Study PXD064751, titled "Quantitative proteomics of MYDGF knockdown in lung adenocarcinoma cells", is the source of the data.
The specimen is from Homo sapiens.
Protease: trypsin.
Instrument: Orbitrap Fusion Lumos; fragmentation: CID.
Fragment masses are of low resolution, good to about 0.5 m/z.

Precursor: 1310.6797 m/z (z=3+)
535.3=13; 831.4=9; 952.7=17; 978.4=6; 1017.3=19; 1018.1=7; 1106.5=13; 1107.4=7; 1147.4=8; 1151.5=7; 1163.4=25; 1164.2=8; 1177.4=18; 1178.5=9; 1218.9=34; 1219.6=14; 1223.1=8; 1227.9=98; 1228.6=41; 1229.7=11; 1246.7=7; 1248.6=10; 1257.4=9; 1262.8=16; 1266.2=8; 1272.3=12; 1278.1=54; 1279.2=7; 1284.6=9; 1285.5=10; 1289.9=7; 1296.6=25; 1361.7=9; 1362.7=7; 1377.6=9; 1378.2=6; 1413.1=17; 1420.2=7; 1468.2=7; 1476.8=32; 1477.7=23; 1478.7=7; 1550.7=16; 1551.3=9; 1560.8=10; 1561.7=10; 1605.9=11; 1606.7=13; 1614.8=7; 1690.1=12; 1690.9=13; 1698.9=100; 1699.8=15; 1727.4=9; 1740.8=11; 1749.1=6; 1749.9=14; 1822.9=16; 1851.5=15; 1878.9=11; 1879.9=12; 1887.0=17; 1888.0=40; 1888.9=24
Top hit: (+229.16)-GFTPAQFQAALDEYEELNVWQVNASRTRITFV 0.90
PTMs: a TMT 6/10/11-plex tag on the N-terminus; Precursor error: +5.6 ppm; Backbone bonds with an ion: 15 of 31; From protein: DNA replication licensing factor MCM7 (MCM7, P33993); Taxon: Homo sapiens; Order not fixed by the main ion series: P4-A5, Y14-E15, L17-R28, I29-V32
Interpreted peaks:
535.3=13 b3; 831.4=9 b6; 952.7=17 y16²⁺; 978.4=6 b7; 1017.3=19 y17²⁺; 1018.1=7 unassigned; 1106.5=13 b8; 1107.4=7 b8 13C; 1147.4=8 y10-NH3; 1151.5=7 b28³⁺; 1163.4=25 y19²⁺; 1164.2=8 unassigned; 1177.4=18 b9 or b19²⁺; 1178.5=9 unassigned; 1218.9=34 unassigned; 1219.6=14 unassigned; 1223.1=8 unassigned; 1227.9=98 y20²⁺; 1228.6=41 unassigned; 1229.7=11 unassigned; 1246.7=7 y11-NH3; 1248.6=10 b10; 1257.4=9 unassigned; 1262.8=16 unassigned; 1266.2=8 unassigned; 1272.3=12 unassigned; 1278.1=54 unassigned; 1279.2=7 unassigned; 1284.6=9 unassigned; 1285.5=10 y21²⁺; 1289.9=7 unassigned; 1296.6=25 unassigned; 1361.7=9 b11; 1362.7=7 b11 13C; 1377.6=9 y23²⁺; 1378.2=6 unassigned; 1413.1=17 y24²⁺; 1420.2=7 unassigned; 1468.2=7 unassigned; 1476.8=32 y25²⁺ or b12; 1477.7=23 unassigned; 1478.7=7 unassigned; 1550.7=16 y26²⁺; 1551.3=9 unassigned; 1560.8=10 y13-NH3; 1561.7=10 y13-NH3 13C; 1605.9=11 unassigned; 1606.7=13 unassigned; 1614.8=7 y27²⁺; 1690.1=12 unassigned; 1690.9=13 unassigned; 1698.9=100 unassigned; 1699.8=15 unassigned; 1727.4=9 unassigned; 1740.8=11 unassigned; 1749.1=6 y30²⁺; 1749.9=14 unassigned; 1822.9=16 y31²⁺; 1851.5=15 unassigned; 1878.9=11 unassigned; 1879.9=12 unassigned; 1887.0=17 unassigned; 1888.0=40 unassigned; 1888.9=24 unassigned